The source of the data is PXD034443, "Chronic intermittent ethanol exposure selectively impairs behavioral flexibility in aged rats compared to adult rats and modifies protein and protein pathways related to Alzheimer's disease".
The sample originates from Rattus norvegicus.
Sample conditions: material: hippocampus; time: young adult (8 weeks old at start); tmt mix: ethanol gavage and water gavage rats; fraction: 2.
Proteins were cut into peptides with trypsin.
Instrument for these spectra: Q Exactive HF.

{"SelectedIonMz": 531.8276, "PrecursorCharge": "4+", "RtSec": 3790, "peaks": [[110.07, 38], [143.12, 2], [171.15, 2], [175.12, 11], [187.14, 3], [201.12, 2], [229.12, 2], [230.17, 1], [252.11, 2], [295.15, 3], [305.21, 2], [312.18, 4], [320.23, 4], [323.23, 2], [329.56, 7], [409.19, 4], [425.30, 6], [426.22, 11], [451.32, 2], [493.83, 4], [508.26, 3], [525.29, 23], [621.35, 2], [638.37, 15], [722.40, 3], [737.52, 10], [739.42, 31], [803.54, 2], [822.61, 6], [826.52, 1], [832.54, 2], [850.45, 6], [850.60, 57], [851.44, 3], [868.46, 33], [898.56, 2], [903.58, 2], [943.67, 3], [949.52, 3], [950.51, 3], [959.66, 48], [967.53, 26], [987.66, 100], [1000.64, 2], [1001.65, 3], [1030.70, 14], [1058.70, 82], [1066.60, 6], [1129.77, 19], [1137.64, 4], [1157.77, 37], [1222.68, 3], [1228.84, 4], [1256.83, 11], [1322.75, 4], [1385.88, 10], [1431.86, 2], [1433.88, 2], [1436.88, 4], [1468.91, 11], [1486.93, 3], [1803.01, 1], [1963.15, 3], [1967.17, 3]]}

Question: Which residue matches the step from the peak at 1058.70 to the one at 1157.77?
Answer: Difference 99.07, in line with valine (V) (residue mass 99.07).

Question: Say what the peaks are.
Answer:
175.12  y1 +R
312.18  y2 +H
426.22  y3 +N
525.29  y4 +V
638.37  y5 +L
739.42  y6 +T
868.46  y7 +E
967.53  y8 +V
1066.60  y9 +V
1137.64  y10 +A
737.52  b1 +(tmtpro)-K(tmtpro)
850.60  b2 +L
987.66  b3 +H
1058.70  b4 +A
1157.77  b5 +V
1256.83  b6 +V
1385.88  b7 +E
1486.93  b8 +T
295.15  y2-NH3
409.19  y3-NH3
508.26  y4-NH3
621.35  y5-NH3
722.40  y6-NH3
850.45  y7-H2O
851.44  y7-NH3
949.52  y8-H2O
950.51  y8-NH3
1468.91  b8-H2O
822.61  a2
959.66  a3
1030.70  a4
1129.77  a5
1228.84  a6
201.12  internal VE-CO
229.12  internal VE
252.11  internal NH
110.07  imm. H
305.21  intact tag

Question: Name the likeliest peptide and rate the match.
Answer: (tmtpro)-K(tmtpro)LHAVVETLVNHR
Confidence: 0.99

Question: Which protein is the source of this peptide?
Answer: Sorting nexin-1 (Snx1, Q99N27), residues 325 to 337.

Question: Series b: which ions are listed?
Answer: b1, b2, b3, b4, b5, b6, b7 and b8.